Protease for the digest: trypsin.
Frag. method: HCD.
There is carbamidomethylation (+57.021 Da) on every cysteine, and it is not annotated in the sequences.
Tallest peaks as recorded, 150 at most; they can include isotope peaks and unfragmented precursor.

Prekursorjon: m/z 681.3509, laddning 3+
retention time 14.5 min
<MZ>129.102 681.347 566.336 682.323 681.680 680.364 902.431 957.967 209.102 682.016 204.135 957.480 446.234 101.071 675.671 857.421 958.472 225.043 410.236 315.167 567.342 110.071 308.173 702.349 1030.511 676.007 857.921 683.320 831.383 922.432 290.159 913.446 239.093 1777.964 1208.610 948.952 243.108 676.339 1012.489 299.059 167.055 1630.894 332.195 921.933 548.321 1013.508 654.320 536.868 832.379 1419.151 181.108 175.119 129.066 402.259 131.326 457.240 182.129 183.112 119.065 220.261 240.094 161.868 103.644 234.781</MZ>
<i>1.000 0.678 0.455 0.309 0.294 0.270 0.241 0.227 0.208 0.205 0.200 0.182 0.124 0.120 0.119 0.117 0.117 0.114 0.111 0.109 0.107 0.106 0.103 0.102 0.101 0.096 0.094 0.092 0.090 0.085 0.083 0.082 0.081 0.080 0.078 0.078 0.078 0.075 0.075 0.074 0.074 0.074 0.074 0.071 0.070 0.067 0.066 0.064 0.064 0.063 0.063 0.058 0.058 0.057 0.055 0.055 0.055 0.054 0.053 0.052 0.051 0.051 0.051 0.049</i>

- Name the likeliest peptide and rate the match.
  KAEGAQNQGKKAEGAQNQGK [almost certain]

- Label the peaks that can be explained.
  immonium Q = 101.071, y1-H2O = 129.102, b2-H2O = 182.129, b2-NH3 = 183.112, y2 = 204.135, y3-NH3 = 315.167, y3 = 332.195, y4 = 446.234, b5 = 457.240, p-NH3(3+) = 675.671, p-NH3(3+) 13C = 676.007, p-NH3(3+) 13C2 = 676.339, p(3+) = 681.347, p(3+) 13C = 681.680, p(3+) 13C2 = 682.016, y7 = 702.349, y8 = 831.383, y17(2+) = 857.421, y17(2+) 13C = 857.921, y9 = 902.431, y18-NH3(2+) = 913.446, y19-NH3(2+) = 948.952, y19(2+) = 957.480, y10-NH3 = 1013.508, y10 = 1030.511